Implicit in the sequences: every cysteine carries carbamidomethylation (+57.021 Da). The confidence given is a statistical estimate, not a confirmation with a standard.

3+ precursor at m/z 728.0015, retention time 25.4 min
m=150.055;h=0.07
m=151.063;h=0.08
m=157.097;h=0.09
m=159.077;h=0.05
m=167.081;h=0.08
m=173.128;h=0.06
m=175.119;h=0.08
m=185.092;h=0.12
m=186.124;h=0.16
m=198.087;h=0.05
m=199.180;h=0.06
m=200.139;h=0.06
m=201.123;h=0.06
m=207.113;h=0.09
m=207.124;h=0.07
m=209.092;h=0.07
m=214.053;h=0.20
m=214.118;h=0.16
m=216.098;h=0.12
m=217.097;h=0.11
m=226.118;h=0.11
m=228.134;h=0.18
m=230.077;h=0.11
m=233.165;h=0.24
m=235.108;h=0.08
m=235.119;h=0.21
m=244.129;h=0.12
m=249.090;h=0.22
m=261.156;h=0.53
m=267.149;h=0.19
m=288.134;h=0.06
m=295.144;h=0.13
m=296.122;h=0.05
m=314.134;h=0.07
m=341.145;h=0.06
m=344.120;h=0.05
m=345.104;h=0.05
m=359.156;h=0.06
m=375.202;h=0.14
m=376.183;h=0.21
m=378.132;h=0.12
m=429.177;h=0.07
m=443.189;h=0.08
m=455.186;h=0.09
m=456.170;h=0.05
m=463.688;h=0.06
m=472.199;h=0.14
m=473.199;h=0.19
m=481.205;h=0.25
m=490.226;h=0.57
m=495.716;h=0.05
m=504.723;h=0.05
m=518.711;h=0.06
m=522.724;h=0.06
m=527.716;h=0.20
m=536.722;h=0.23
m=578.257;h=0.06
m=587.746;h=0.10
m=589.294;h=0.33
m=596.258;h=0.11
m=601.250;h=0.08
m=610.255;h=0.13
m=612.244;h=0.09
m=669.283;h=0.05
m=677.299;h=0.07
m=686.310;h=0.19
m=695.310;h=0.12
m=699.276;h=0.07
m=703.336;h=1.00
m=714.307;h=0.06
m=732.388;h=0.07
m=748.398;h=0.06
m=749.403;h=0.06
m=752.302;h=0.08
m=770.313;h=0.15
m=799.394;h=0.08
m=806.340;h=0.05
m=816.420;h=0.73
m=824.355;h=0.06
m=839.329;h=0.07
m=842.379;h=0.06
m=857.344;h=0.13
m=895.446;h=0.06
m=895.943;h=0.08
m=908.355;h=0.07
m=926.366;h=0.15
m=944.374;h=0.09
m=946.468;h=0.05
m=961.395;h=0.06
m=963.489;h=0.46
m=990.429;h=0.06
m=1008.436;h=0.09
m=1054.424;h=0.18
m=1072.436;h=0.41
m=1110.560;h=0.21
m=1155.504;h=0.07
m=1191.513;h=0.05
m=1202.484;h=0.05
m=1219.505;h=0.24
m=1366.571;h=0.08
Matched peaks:
159.077,int SA
185.092,b2-64
186.124,int NV-28
198.087,int SQ-18
200.139,int IN-28
207.124,int PH-28
214.118,int NV
216.098,int SQ
228.134,int IN
230.077,int ND
235.119,int PH
244.129,y2-17
249.090,b2
261.156,y2
267.149,int FF-28
295.144,int FF
314.134,b3-64
344.120,int NDN
359.156,y3-17
375.202,int FIN
376.183,y3
378.132,b3
429.177,b8^2
443.189,int NVND
463.688,b9-18^2
473.199,y4-17
490.226,y4
527.716,b10-18^2
536.722,b10^2
589.294,y5
601.250,b11-18^2
610.255,b11^2
612.244,b5
686.310,y6-17
699.276,b6
703.336,y6
752.302,b7-18
770.313,b7
799.394,y7-17
816.420,y7
839.329,b8-18
857.344,b8
926.366,b9-18
944.374,b9
946.468,y8-17
963.489,y8
1008.436,b10-64
1054.424,b10-18
1072.436,b10
1110.560,y9
1155.504,b11-64
1191.513,a11
1202.484,b11-17
1219.505,b11
1366.571,b12
Assignment: TM[Oxidation]EPHSASSQFFINVNDNK (confidence 0.99)
Mods: oxidation on M2
Molecular formula: C93H140N26O33S
Error: +1.4 ppm
Backbone bonds with an ion: 15 of 18
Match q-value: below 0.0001
Protein's organism: Aliivibrio salmonicida
Neutral mass: 2180.983 Da

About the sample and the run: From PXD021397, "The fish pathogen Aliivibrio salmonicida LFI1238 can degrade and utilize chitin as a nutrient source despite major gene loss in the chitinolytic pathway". Sample source (organism): Aliivibrio salmonicida LFI1238. Protein digestion was performed with trypsin. The measurements used Q Exactive as the mass spectrometer and HCD for fragmentation.